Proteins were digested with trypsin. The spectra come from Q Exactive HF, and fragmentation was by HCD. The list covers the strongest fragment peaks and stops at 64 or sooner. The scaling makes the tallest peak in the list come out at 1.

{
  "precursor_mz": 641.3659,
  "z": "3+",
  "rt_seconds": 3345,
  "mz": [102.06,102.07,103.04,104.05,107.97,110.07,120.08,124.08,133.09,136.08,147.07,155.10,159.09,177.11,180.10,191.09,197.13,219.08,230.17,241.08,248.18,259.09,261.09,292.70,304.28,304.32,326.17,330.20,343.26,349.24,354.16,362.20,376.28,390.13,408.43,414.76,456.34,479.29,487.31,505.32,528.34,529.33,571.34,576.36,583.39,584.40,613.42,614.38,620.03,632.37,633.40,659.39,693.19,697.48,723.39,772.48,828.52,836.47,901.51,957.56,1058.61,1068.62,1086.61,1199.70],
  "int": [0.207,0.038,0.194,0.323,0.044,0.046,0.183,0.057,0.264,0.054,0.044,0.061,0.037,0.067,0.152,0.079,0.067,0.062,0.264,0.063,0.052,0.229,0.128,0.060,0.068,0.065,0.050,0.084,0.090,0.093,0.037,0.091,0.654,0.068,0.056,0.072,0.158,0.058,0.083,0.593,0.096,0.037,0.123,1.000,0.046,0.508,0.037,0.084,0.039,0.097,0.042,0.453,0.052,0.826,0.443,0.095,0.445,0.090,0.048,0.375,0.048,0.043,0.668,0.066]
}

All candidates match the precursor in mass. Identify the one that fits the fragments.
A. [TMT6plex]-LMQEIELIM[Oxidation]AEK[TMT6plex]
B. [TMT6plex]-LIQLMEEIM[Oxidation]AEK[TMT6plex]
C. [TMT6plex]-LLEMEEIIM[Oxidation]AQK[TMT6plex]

B, namely [TMT6plex]-LIQLMEEIM[Oxidation]AEK[TMT6plex]. Matched b and y ions by option: 9 for A, 14 for B and 3 for C.

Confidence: 99%
Annotated peaks:
102.06 → imm. E
104.05 → imm. M
191.09 → int M[Oxidation]A-28
219.08 → int M[Oxidation]A
230.17 → whole tag
241.08 → int EE-18
259.09 → int EE
261.09 → int ME
330.20 → y4-64^2
343.26 → b1
362.20 → y4^2
376.28 → y1
390.13 → int MEE
456.34 → b2
487.31 → y2-18
505.32 → y2
576.36 → y3
584.40 → b3
620.03 → precursor-64^3
659.39 → y4-64
697.48 → b4
723.39 → y4
772.48 → y5-64
828.52 → b5
836.47 → y5
957.56 → b6
1058.61 → a7
1086.61 → b7
1199.70 → b8